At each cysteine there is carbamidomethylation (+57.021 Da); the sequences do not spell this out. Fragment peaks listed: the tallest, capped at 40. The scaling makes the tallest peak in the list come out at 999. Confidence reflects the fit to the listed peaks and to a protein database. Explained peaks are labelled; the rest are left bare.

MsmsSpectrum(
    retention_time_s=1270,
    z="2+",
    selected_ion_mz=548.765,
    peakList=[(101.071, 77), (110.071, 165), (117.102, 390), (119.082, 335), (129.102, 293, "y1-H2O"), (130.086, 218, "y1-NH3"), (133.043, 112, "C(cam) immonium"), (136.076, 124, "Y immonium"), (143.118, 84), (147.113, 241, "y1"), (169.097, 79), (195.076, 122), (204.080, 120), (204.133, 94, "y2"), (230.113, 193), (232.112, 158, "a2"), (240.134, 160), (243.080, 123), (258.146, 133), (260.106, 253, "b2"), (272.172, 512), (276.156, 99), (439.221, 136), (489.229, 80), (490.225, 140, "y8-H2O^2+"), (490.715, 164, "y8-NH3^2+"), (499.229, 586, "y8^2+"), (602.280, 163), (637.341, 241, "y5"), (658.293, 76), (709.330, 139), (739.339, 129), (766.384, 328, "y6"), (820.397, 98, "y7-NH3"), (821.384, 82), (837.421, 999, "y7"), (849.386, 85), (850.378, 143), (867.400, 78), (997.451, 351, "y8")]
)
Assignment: VCAENRYGK - almost certain
Chemical formula: C45H73N15O15S
Bond coverage: 6 of 8
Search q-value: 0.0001
From protein: Titin (Ttn, A2ASS6)
Location: 27350-27358
Measured neutral mass: 1095.515 Da
Order taken from the database: N5-Y7
Further peaks fit a co-eluting peptide: TQQHYYEK [z=2] - 230.11 = b2, 276.16 = y2, 439.22 = y3, 602.28 = y4, 658.29 = b5, 739.34 = y5, 867.40 = y6

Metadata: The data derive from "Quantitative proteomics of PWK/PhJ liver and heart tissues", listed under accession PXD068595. The origin of the sample is Mus musculus. Study of the PWK/PhJ mouse as a model of diet-induced steatohepatitis with cardiac dysfunction. Male and female mice housed at thermoneutral or room temperature were fed chow or Western diet, and liver and heart tissues were profiled by label-free proteomics. Conditions of this sample: strain: PWK/PhJ; material: heart. Proteolytic enzyme: trypsin. Spectra from Orbitrap Exploris 480, fragmentation method HCD.